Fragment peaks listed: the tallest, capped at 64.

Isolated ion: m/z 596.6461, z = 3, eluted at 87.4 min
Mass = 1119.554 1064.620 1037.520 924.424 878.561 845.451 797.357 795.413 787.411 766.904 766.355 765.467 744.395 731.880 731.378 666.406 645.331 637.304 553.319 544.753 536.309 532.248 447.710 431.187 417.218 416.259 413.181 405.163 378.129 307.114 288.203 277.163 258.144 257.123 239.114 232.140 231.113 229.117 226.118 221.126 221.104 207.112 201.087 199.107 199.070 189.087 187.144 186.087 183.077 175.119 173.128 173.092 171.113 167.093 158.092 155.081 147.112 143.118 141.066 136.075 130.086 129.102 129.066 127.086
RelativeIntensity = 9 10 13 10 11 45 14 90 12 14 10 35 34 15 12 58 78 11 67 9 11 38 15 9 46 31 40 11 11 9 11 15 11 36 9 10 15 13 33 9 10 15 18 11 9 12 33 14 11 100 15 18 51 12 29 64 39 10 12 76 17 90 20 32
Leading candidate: TPGAMEHE[Carbamidomethyl]LVLHQLR (confidence 0.50); else TPGAMEH[Carbamidomethyl]ELVLHQLR (confidence 0.25); else TPGAM[Carbamidomethyl]EHELVLHQLR (confidence 0.10)
These differ only in where the modification sits.
Measured neutral mass: 1786.916 Da
Fragment matches, assuming the first: y1-NH3 158.092, a2 171.113, y1 175.119, b2 199.107, int PGA 226.118, y4(2+) 277.163, y2 288.203, y3 416.259, y4 553.319, y5 666.406, y11(2+) 731.378, y11(2+)+i 731.880, y6 765.467, y12(2+) 766.904, y13(2+) 795.413, y7 878.561, y8 1064.620

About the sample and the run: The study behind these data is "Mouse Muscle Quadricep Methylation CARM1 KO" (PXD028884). The sample originates from Mus musculus. The study asks how loss of the arginine methyltransferase CARM1 in skeletal muscle changes the protein arginine methylome. Quadriceps muscle from mice with a muscle-specific CARM1 knockout and from controls was digested, and methyl peptides were enriched by high pH strong cation exchange and by immunoaffinity purification for monomethyl, asymmetric dimethyl and symmetric dimethyl arginine. Recorded for this sample: material: quadriceps muscle; genotype: CARM1 muscle knockout; extract: monomethyl arginine immunoaffinity enrichment. Proteins were cut into peptides with trypsin. Acquired on Q Exactive HF with HCD.